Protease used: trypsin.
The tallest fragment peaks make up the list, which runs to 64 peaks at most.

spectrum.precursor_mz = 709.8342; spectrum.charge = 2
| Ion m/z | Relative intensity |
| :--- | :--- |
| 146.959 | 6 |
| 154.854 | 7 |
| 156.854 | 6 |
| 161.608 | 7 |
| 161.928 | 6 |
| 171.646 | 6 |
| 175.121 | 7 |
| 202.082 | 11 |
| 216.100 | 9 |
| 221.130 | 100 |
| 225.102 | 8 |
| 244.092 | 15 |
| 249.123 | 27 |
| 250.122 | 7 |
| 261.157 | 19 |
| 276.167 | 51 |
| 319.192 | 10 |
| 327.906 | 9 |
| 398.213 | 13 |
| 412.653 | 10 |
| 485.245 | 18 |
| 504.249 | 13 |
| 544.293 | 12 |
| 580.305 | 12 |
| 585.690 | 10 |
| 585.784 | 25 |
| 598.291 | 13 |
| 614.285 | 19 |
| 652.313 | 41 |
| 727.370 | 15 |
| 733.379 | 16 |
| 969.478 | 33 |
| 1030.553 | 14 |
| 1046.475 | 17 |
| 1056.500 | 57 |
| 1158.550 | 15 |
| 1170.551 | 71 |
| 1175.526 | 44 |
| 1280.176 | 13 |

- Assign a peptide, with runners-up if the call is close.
  TFNSGNALESHNK, secure

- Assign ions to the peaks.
  202.082: int NS
221.130: a2
249.123: b2
261.157: y2
398.213: y3
485.245: y4
585.784: y11++
614.285: y5
727.370: y6
969.478: y9
1056.500: y10
1170.551: y11

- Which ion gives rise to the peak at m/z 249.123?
  The peak at m/z 249.123 is b2: the first 2 residues (TF), charge 1+.

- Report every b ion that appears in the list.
  b2.

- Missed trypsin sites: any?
  Count: 0.